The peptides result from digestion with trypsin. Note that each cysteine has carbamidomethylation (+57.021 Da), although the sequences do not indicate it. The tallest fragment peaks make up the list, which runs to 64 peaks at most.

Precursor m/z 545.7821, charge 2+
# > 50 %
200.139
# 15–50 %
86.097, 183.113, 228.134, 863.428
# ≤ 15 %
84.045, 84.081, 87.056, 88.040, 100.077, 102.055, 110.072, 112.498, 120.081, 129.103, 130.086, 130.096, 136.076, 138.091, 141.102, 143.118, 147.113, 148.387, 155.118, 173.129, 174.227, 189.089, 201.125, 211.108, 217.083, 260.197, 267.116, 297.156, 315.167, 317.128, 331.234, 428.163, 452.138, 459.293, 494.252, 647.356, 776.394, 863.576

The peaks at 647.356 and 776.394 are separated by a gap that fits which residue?
The peaks are 129.038 apart, matching glutamate (E) with residue mass 129.043.

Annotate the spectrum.
y1 147.11, y2 260.20, y3 331.23, y4 459.29, y6 647.36, y7 776.39, y8 863.43, b2 228.13, b3 315.17, y1-H2O 129.10, y1-NH3 130.09, b2-NH3 211.11, b3-H2O 297.16, a1 87.06, a2 200.14, int(LS-CO) 173.13, int(LS-H2O) 183.11, int(LS) 201.13, int(SE) 217.08, int(GMQ) 317.13, immonium E-H2O 84.05, immonium K-NH3 84.08, immonium L/I 86.10, immonium E 102.06

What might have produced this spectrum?
NLSEGMQALK
Confidence: confident, 99%

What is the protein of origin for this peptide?
Lactate utilization protein C (F7218_07610, A0A7K1P293, Helicobacter pylori), residues 159 to 168 (not unique: other genes encoding it, 5).